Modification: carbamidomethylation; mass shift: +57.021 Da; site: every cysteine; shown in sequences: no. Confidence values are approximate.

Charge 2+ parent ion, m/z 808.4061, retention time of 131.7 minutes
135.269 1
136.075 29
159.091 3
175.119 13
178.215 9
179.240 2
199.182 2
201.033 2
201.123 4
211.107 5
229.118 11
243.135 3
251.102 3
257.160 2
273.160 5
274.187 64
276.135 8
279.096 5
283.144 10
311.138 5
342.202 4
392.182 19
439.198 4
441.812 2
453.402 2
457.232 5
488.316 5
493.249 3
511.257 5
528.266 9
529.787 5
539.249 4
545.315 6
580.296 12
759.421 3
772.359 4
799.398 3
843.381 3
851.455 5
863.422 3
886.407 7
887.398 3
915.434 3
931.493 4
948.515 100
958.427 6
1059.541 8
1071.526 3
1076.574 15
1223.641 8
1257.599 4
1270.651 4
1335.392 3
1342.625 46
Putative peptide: [Acetyl]-SVLDALWEDRDVR (very high)
Modified residues: acetylation on the N-terminus
Elemental formula: C70H110N20O24
Calculated mass: 1614.8002 Da
Explained intensity: 38%
Backbone bonds with an ion: 7 of 12
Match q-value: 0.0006
Protein's organism: Homo sapiens
Neutral mass: 1614.798 Da
Residues whose order the peaks leave open: S1-V2, L6-D9, R10-D11
Assignments: 159.09 [immonium W], 175.12 [y1], 201.12 [a2], 211.11 [b2-H2O], 229.12 [b2], 257.16 [y2-NH3], 274.19 [y2], 342.20 [b3], 457.23 [b4], 528.27 [b5], 545.32 [y4], 580.30 [y9++], 772.36 [y6-NH3], 799.40 [precursor-H2O++], 1071.53 [y8-NH3], 1342.63 [b11]
Further peaks fit a co-eluting peptide: LDYFQPSFESLIR, charge 2, m/z 807.91; its peaks: 392.18 [b3], 488.32 [y4], 539.25 [b4], 948.52 [y8], 1076.57 [y9], 1223.64 [y10]

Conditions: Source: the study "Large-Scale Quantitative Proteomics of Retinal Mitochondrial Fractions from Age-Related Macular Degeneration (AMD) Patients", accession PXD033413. The analysed material came from Homo sapiens. Recorded for this sample: material: retinal pigment epithelium, organelle-enriched fraction; clinical group: early AMD (Minnesota Grading System stage 2). Peptides were generated by digestion with trypsin. Run on Orbitrap Fusion Lumos.